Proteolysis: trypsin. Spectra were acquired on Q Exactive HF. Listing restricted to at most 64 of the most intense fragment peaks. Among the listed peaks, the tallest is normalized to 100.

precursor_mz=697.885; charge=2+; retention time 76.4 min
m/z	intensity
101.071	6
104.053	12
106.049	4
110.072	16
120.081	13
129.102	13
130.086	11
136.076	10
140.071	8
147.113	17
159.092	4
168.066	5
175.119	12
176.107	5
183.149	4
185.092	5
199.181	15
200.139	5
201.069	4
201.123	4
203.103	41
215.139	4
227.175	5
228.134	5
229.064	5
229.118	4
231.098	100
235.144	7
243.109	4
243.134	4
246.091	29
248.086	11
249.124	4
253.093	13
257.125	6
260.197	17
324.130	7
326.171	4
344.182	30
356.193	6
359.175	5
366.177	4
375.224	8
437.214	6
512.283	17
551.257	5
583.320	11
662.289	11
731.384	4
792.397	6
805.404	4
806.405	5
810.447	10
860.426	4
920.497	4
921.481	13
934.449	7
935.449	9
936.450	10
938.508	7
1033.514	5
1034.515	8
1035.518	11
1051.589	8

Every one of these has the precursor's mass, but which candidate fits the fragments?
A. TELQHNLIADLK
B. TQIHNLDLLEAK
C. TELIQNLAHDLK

Option C: TELIQNLAHDLK. A count of matched b and y ions gives 6 for A, 1 for B and 10 for C.

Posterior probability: 99%
Fragment ions: Q immonium = 101.071 | H immonium = 110.072 | y1-H2O = 129.102 | y1-NH3 = 130.086 | y1 = 147.113 | internal LI-CO = 199.181 | internal NL-CO = 200.139 | internal DL-CO = 201.123 | a2 = 203.103 | internal EL-CO = 215.139 | internal LI = 227.175 | internal NL = 228.134 | internal DL = 229.118 | b2 = 231.098 | internal QN = 243.109 | internal EL = 243.134 | internal HD = 253.093 | y2 = 260.197 | internal AHD = 324.130 | b3-H2O = 326.171 | b3 = 344.182 | internal IQN = 356.193 | internal HDL = 366.177 | y3 = 375.224 | internal LAHD = 437.214 | y4 = 512.283 | y5 = 583.320 | y7 = 810.447 | y8-H2O = 920.497 | y8-NH3 = 921.481 | y8 = 938.508 | y9 = 1051.589